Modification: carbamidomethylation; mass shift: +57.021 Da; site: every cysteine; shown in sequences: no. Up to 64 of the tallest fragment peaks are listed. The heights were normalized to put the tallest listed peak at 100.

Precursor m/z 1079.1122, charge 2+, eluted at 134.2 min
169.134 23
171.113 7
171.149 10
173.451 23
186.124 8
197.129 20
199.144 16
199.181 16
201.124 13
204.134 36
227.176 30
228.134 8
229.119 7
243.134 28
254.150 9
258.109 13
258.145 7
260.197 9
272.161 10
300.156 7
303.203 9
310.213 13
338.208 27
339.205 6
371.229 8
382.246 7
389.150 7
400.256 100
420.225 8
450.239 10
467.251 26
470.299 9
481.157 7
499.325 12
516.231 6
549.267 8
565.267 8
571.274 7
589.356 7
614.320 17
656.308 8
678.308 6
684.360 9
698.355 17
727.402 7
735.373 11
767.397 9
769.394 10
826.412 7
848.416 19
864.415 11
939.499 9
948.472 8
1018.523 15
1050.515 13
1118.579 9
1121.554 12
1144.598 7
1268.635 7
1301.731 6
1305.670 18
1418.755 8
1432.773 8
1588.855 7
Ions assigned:
* 848.416 = y7
* 1305.670 = y12
* 199.144 = b2
* 1018.523 = y9
* 171.149 = a2
* 549.267 = y4
* 420.225 = y3
* 1418.755 = y13
* 1588.855 = y15
* 678.308 = y5
Proposed peptide: VVVTGLGLISSLGIGLEESWK [probable, 90%]
Modifications: none | Chemical formula: C99H165N23O30 | Theoretical neutral mass: 2156.2093 Da | Mass error: +0.3 ppm | Intensity explained: 14% | Bond coverage: 9 of 20 | Source protein: 3-oxoacyl-[acyl-carrier-protein] synthase 2 (fabF, D5RC74) | Location: 4-24

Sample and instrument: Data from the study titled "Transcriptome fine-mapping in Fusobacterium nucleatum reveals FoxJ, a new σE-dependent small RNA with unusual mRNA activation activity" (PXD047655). Sampled organism(s): Fusobacterium nucleatum subsp. nucleatum ATCC 23726. Sample conditions: strain: ATCC 23726; material: cells; genome: NZ_CP028109.1. Digestion enzyme: trypsin. Instrument: Orbitrap Fusion; fragmentation: HCD.